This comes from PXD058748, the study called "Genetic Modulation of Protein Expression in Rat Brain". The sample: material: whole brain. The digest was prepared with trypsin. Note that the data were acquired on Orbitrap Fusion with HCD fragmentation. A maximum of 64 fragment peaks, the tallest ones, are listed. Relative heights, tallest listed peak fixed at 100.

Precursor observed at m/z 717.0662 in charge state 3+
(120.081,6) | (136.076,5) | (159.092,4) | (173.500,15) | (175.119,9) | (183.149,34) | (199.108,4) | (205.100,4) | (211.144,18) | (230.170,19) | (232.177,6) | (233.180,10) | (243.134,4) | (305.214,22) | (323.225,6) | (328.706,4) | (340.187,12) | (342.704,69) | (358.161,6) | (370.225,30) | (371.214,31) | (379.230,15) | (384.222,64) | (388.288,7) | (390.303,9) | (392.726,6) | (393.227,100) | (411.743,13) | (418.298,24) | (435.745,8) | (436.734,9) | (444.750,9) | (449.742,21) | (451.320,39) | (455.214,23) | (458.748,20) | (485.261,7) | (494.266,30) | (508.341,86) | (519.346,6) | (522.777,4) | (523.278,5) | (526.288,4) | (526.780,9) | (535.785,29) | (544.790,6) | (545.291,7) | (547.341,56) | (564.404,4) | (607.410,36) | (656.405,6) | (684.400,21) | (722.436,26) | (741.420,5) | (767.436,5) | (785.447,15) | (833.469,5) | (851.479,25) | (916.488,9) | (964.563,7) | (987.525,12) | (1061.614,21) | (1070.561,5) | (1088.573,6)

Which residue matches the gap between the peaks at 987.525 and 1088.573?
Gap 101.048: threonine (T), residue mass 101.048.

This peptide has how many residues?
It has 14 residues.

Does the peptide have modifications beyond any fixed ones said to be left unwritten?
Yes, the peptide is modified: a TMTpro tag on the N-terminus and a TMTpro tag on K14.

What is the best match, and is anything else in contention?
[TMTpro]-IEHTMATPLEDVGK[TMTpro] [99%]

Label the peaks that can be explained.
393.227 = b4++ | 508.341 = y2 | 342.704 = b3++ | 384.222 = b4-H2O++ | 547.341 = b2 | 451.320 = y1 | 607.410 = y3 | 183.149 = internal PL-CO | 494.266 = b6++ | 535.785 = b7-H2O++ | 722.436 = y4 | 851.479 = y5 | 418.298 = b1 | 455.214 = internal PLED | 305.214 = whole tag | 449.742 = b5-H2O++ | 684.400 = b3 | 1061.614 = y7 | 458.748 = b5++ | 211.144 = internal PL | 785.447 = b4 | 340.187 = internal PLE | 987.525 = b6 | 390.303 = a1 | 916.488 = b5 | 964.563 = y6 | 545.291 = b7++ iso1 | 485.261 = b6-H2O++ | 656.405 = a3 | 358.161 = internal LED | 519.346 = a2 | 1088.573 = b7 | 544.790 = b7++ | 833.469 = y5-H2O | 1070.561 = b7-H2O | 767.436 = b4-H2O | 243.134 = internal LE | 199.108 = internal TP

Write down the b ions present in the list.
b1, b2, b3, b4, b5, b6 and b7.